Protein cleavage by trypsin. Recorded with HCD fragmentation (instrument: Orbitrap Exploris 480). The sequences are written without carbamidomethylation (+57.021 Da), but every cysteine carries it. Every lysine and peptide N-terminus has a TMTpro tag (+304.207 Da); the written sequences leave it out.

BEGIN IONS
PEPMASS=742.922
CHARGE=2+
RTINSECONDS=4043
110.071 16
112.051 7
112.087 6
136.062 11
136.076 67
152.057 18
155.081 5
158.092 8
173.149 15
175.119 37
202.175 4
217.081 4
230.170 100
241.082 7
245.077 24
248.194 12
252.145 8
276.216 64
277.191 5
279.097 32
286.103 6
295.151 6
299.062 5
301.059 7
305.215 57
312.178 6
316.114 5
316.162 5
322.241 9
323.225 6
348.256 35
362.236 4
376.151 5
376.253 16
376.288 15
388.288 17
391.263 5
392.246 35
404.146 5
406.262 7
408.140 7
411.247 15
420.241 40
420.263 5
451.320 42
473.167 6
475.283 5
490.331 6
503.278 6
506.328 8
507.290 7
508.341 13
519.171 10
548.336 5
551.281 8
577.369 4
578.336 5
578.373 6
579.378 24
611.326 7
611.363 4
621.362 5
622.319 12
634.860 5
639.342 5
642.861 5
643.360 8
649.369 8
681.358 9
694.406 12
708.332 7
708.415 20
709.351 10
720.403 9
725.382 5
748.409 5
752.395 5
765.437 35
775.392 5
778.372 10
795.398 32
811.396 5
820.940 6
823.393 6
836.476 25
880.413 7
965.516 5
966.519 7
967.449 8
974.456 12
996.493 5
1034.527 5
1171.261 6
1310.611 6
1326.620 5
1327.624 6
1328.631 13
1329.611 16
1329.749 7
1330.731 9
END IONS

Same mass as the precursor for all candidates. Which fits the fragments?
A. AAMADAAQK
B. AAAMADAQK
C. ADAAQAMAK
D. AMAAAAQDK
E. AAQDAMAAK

Answer: D
The counts of b and y ions that match are 7 for A, 8 for B, 3 for C, 10 for D and 3 for E.

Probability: 0.99
Ions assigned: 305.215 -> whole tag, 348.256 -> a(1), 376.253 -> b(1), 451.320 -> y(1), 507.290 -> b(2), 548.336 -> y(2)-H2O, 578.336 -> b(3), 649.369 -> b(4), 694.406 -> y(3), 720.403 -> b(5), 748.409 -> y(4)-NH3, 765.437 -> y(4), 836.476 -> y(5), 1034.527 -> b(8)